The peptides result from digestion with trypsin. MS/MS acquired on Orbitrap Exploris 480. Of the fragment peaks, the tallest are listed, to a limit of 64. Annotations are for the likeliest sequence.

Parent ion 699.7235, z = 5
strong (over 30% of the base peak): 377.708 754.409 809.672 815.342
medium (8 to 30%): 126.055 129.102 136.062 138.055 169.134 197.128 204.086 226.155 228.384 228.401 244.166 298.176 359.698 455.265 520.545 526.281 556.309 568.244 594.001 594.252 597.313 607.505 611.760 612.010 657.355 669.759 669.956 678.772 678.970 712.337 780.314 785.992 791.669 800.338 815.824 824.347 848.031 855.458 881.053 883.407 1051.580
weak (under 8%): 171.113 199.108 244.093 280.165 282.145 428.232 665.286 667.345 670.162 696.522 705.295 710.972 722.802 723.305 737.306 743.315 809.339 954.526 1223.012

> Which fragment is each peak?
244.166 [y2 +PK]; 455.265 [y4 +PN]; 556.309 [y5 +T]; 657.355 [y6 +T]; 754.409 [y7 +P]; 377.708 [y7++]; 855.458 [y8 +T]; 428.232 [y8++]; 954.526 [y9 +V]; 1051.580 [y10 +P]; 597.313 [b7]; 712.337 [b8 +N[Deamidated]]; 883.407 [b10 +GN]; 568.244 [b12++ +HD]; 665.286 [b14++ +GH]; 722.802 [b15++ +D]; 780.314 [b16++ +D]; 520.545 [b16+++]; 791.669 [b23+++]; 815.342 [b24+++ +A]; 129.102 [y1-H2O]; 226.155 [y2-H2O]; 169.134 [PV-CO internal]; 171.113 [TP-CO internal]; 197.128 [PV internal]; 199.108 [TP internal]; 244.093 [EN internal]; 280.165 [PVT-H2O internal]; 298.176 [PVT internal]; 723.305 [b15++ iso1]

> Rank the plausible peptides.
RSGPGAAN[Deamidated]GNHDGHDDAKNQENEAPVTPTTPNPK
P(correct): 98%
Not ruled out: none

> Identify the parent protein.
Eukaryotic translation initiation factor 5 (LOC118267830, A0A9R0DP28, Spodoptera frugiperda), residues 173 to 206 (not unique: other genes encoding it, 1).